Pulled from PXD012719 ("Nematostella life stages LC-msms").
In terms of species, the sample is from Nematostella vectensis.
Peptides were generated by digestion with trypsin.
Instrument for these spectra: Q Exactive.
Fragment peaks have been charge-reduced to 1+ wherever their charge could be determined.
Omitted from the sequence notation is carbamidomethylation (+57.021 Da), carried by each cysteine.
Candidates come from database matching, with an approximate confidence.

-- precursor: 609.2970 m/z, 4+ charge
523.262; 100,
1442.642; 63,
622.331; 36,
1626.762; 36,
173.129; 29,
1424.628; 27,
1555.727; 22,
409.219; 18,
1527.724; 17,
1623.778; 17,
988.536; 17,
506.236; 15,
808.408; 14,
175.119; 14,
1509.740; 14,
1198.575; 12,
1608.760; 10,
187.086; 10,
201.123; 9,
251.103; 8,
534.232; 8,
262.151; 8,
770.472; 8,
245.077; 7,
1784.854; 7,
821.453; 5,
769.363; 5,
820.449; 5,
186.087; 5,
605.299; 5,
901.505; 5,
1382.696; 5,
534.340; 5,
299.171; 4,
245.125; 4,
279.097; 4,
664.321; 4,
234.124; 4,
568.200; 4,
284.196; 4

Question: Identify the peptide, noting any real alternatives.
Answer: EDLKELFGEHEDIAWVNFSR - 99%

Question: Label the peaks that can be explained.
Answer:
mz,ion
175.119,y1
245.077,b2
245.125,y2-NH3
262.151,y2
409.219,y3
506.236,y4-NH3
523.262,y4
605.299,y5-NH3
622.331,y5
769.363,b13-H2O^2
808.408,y6
1198.575,b10
1424.628,b12-H2O
1442.642,b12
1527.724,a13
1555.727,b13
1608.760,b14-H2O
1626.762,b14

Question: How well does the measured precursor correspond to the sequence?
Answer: Error in ppm: -0.5 (calculated m/z 609.2973).

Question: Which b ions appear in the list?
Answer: b2, b10, b12, b13 and b14.

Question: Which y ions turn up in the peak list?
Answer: y1, y2, y3, y4, y5 and y6.

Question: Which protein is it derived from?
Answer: Uncharacterized protein (NEMVEDRAFT_v1g236578, A7RRT7), residues 255 to 274 (shared; other genes: 1).